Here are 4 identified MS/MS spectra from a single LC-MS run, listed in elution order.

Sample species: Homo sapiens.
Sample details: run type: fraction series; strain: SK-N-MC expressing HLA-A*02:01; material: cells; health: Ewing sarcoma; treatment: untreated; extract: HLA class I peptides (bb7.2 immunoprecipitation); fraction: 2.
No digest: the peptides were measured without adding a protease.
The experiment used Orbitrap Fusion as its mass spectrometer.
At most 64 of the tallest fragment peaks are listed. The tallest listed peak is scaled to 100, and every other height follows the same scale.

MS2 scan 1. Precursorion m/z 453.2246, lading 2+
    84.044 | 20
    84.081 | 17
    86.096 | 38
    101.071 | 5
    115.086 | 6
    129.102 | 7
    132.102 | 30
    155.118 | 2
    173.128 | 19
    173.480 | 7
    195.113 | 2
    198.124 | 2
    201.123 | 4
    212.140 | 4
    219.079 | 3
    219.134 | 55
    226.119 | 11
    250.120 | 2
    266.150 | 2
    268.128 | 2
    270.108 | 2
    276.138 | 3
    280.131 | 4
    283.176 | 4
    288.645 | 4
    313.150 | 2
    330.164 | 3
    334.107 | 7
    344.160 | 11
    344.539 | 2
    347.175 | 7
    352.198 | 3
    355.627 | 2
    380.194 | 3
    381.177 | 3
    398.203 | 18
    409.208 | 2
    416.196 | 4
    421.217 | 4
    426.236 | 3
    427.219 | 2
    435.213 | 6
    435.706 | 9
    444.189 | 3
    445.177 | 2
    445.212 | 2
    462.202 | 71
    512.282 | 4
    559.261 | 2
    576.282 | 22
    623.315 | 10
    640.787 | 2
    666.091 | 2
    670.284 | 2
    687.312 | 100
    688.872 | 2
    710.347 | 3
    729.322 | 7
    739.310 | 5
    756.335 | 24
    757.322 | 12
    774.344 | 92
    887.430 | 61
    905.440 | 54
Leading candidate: KM(ox)ADPQSI
Chance of being right: 0.98
Calculated monoisotopic mass: 904.4324 Da; Measured neutral mass: 904.435 Da
Fragment ions:
    84.044 | 20 immonium Q-NH3
    84.081 | 17 immonium K-NH3
    86.096 | 38 immonium L/I
    101.071 | 5 immonium Q
    115.086 | 6 n/a
    129.102 | 7 n/a
    132.102 | 30 y1
    155.118 | 2 n/a
    173.128 | 19 n/a
    173.480 | 7 n/a
    195.113 | 2 n/a
    198.124 | 2 internal PQ-CO
    201.123 | 4 y2-H2O
    212.140 | 4 b2-CH4SO
    219.079 | 3 internal M(ox)A
    219.134 | 55 y2
    226.119 | 11 internal PQ
    250.120 | 2 n/a
    266.150 | 2 n/a
    268.128 | 2 n/a
    270.108 | 2 n/a
    276.138 | 3 b2
    280.131 | 4 b5++
    283.176 | 4 b3-CH4SO
    288.645 | 4 n/a
    313.150 | 2 internal PQS
    330.164 | 3 y3-NH3
    334.107 | 7 internal M(ox)AD
    344.160 | 11 b6++
    344.539 | 2 n/a
    347.175 | 7 b3
    352.198 | 3 n/a
    355.627 | 2 n/a
    380.194 | 3 n/a
    381.177 | 3 n/a
    398.203 | 18 b4-CH4SO
    409.208 | 2 n/a
    416.196 | 4 n/a
    421.217 | 4 n/a
    426.236 | 3 y4-H2O
    427.219 | 2 y4-NH3
    435.213 | 6 n/a
    435.706 | 9 n/a
    444.189 | 3 b4-H2O
    445.177 | 2 b4-NH3
    445.212 | 2 n/a
    462.202 | 71 b4
    512.282 | 4 n/a
    559.261 | 2 n/a
    576.282 | 22 n/a
    623.315 | 10 b6-CH4SO
    640.787 | 2 n/a
    666.091 | 2 n/a
    670.284 | 2 b6-NH3
    687.312 | 100 b6
    688.872 | 2 n/a
    710.347 | 3 b7-CH4SO
    729.322 | 7 n/a
    739.310 | 5 n/a
    756.335 | 24 b7-H2O
    757.322 | 12 b7-NH3
    774.344 | 92 b7
    887.430 | 61 n/a
    905.440 | 54 parent

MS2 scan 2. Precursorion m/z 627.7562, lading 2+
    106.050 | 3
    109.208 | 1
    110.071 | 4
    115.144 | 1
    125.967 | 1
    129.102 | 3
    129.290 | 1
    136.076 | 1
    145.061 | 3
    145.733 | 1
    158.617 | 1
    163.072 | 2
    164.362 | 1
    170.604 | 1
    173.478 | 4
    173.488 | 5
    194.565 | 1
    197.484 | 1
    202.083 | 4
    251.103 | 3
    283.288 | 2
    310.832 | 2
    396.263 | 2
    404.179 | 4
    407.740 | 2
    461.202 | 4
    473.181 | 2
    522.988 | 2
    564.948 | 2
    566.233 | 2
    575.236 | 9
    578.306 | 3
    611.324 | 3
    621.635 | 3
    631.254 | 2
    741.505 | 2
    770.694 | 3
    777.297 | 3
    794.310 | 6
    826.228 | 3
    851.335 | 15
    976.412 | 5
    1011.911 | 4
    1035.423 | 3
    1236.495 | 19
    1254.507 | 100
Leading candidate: DYGHTGYGPSGGS
Chance of being right: 0.99
Calculated monoisotopic mass: 1253.4949 Da; Measured neutral mass: 1253.498 Da
Fragment ions:
    106.050 | 3 y1
    109.208 | 1 n/a
    110.071 | 4 immonium H
    115.144 | 1 n/a
    125.967 | 1 n/a
    129.102 | 3 n/a
    129.290 | 1 n/a
    136.076 | 1 immonium Y
    145.061 | 3 y2-H2O
    145.733 | 1 n/a
    158.617 | 1 n/a
    163.072 | 2 y2
    164.362 | 1 n/a
    170.604 | 1 n/a
    173.478 | 4 n/a
    173.488 | 5 n/a
    194.565 | 1 n/a
    197.484 | 1 n/a
    202.083 | 4 y3-H2O
    251.103 | 3 a2
    283.288 | 2 n/a
    310.832 | 2 n/a
    396.263 | 2 n/a
    404.179 | 4 y5
    407.740 | 2 n/a
    461.202 | 4 y6
    473.181 | 2 b4
    522.988 | 2 n/a
    564.948 | 2 n/a
    566.233 | 2 b12-H2O++
    575.236 | 9 b12++
    578.306 | 3 n/a
    611.324 | 3 n/a
    621.635 | 3 n/a
    631.254 | 2 b6
    741.505 | 2 n/a
    770.694 | 3 n/a
    777.297 | 3 n/a
    794.310 | 6 b7
    826.228 | 3 n/a
    851.335 | 15 b8
    976.412 | 5 y11
    1011.911 | 4 n/a
    1035.423 | 3 b10
    1236.495 | 19 n/a
    1254.507 | 100 parent

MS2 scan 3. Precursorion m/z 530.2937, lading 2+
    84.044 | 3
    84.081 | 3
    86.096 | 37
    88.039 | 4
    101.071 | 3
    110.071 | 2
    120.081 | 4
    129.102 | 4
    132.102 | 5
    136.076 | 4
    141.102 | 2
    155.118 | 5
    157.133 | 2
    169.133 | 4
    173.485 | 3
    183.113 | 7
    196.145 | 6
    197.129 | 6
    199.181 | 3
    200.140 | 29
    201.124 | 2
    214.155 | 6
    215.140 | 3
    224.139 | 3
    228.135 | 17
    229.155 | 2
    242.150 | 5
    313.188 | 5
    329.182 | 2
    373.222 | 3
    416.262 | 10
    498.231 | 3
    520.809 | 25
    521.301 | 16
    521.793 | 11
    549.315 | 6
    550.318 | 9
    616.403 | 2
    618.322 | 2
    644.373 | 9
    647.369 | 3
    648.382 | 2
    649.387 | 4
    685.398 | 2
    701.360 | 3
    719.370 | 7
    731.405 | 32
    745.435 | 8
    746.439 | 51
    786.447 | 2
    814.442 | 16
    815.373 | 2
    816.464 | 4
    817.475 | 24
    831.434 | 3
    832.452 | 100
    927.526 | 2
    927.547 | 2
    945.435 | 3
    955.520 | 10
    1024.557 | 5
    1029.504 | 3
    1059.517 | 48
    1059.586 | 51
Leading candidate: NLTSDIQRL
Chance of being right: 0.90
Calculated monoisotopic mass: 1058.5720 Da; Measured neutral mass: 1058.573 Da
Fragment ions:
    84.044 | 3 immonium Q-NH3
    84.081 | 3 n/a
    86.096 | 37 immonium L/I
    88.039 | 4 immonium D
    101.071 | 3 immonium Q
    110.071 | 2 n/a
    120.081 | 4 n/a
    129.102 | 4 n/a
    132.102 | 5 y1
    136.076 | 4 n/a
    141.102 | 2 n/a
    155.118 | 5 n/a
    157.133 | 2 n/a
    169.133 | 4 n/a
    173.485 | 3 n/a
    183.113 | 7 n/a
    196.145 | 6 n/a
    197.129 | 6 n/a
    199.181 | 3 n/a
    200.140 | 29 a2
    201.124 | 2 n/a
    214.155 | 6 n/a
    215.140 | 3 n/a
    224.139 | 3 n/a
    228.135 | 17 b2
    229.155 | 2 n/a
    242.150 | 5 n/a
    313.188 | 5 n/a
    329.182 | 2 b3
    373.222 | 3 n/a
    416.262 | 10 y3
    498.231 | 3 n/a
    520.809 | 25 n/a
    521.301 | 16 n/a
    521.793 | 11 n/a
    549.315 | 6 n/a
    550.318 | 9 n/a
    616.403 | 2 n/a
    618.322 | 2 n/a
    644.373 | 9 y5
    647.369 | 3 n/a
    648.382 | 2 n/a
    649.387 | 4 n/a
    685.398 | 2 n/a
    701.360 | 3 n/a
    719.370 | 7 n/a
    731.405 | 32 y6
    745.435 | 8 n/a
    746.439 | 51 n/a
    786.447 | 2 n/a
    814.442 | 16 y7-H2O
    815.373 | 2 n/a
    816.464 | 4 n/a
    817.475 | 24 n/a
    831.434 | 3 n/a
    832.452 | 100 y7
    927.526 | 2 y8-H2O
    927.547 | 2 n/a
    945.435 | 3 n/a
    955.520 | 10 n/a
    1024.557 | 5 n/a
    1029.504 | 3 n/a
    1059.517 | 48 n/a
    1059.586 | 51 parent
Probably co-isolated: QLAPVFQRV [z=2] - 242.150: b2, 313.188: b3, 549.315: y4, 648.382: y5, 745.435: y6

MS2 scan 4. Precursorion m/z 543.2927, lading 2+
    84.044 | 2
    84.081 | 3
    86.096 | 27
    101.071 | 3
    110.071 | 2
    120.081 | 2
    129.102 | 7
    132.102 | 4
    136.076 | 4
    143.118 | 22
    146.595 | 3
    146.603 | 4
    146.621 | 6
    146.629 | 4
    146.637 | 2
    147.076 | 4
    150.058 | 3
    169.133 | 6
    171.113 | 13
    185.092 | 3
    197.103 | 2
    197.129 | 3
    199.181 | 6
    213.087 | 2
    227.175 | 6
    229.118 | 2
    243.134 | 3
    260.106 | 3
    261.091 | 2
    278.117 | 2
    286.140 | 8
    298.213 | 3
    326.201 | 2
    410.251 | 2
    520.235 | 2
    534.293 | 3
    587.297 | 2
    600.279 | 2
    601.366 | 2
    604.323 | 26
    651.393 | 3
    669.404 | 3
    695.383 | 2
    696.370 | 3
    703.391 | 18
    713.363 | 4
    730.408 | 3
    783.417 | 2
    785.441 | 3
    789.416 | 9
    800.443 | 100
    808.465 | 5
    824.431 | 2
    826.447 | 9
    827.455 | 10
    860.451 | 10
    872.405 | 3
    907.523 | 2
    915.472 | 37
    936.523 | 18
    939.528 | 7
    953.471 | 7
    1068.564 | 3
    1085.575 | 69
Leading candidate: GLDPVGRIQM
Chance of being right: 0.99
Calculated monoisotopic mass: 1084.5699 Da; Measured neutral mass: 1084.571 Da
Fragment ions:
    84.044 | 2 immonium Q-NH3
    84.081 | 3 n/a
    86.096 | 27 immonium L/I
    101.071 | 3 immonium Q
    110.071 | 2 n/a
    120.081 | 2 n/a
    129.102 | 7 n/a
    132.102 | 4 n/a
    136.076 | 4 n/a
    143.118 | 22 a2
    146.595 | 3 n/a
    146.603 | 4 n/a
    146.621 | 6 n/a
    146.629 | 4 n/a
    146.637 | 2 n/a
    147.076 | 4 n/a
    150.058 | 3 y1
    169.133 | 6 internal PV-CO
    171.113 | 13 b2
    185.092 | 3 internal DP-CO
    197.103 | 2 n/a
    197.129 | 3 internal PV
    199.181 | 6 n/a
    213.087 | 2 internal DP
    227.175 | 6 n/a
    229.118 | 2 internal LD
    243.134 | 3 n/a
    260.106 | 3 y2-H2O
    261.091 | 2 y2-NH3
    278.117 | 2 y2
    286.140 | 8 b3
    298.213 | 3 n/a
    326.201 | 2 n/a
    410.251 | 2 internal PVGR
    520.235 | 2 n/a
    534.293 | 3 n/a
    587.297 | 2 y5-NH3
    600.279 | 2 n/a
    601.366 | 2 n/a
    604.323 | 26 y5
    651.393 | 3 internal PVGRIQ
    669.404 | 3 n/a
    695.383 | 2 b7
    696.370 | 3 n/a
    703.391 | 18 y6
    713.363 | 4 n/a
    730.408 | 3 n/a
    783.417 | 2 y7-NH3
    785.441 | 3 n/a
    789.416 | 9 n/a
    800.443 | 100 y7
    808.465 | 5 b8
    824.431 | 2 n/a
    826.447 | 9 n/a
    827.455 | 10 n/a
    860.451 | 10 n/a
    872.405 | 3 n/a
    907.523 | 2 n/a
    915.472 | 37 y8
    936.523 | 18 b9
    939.528 | 7 n/a
    953.471 | 7 n/a
    1068.564 | 3 n/a
    1085.575 | 69 parent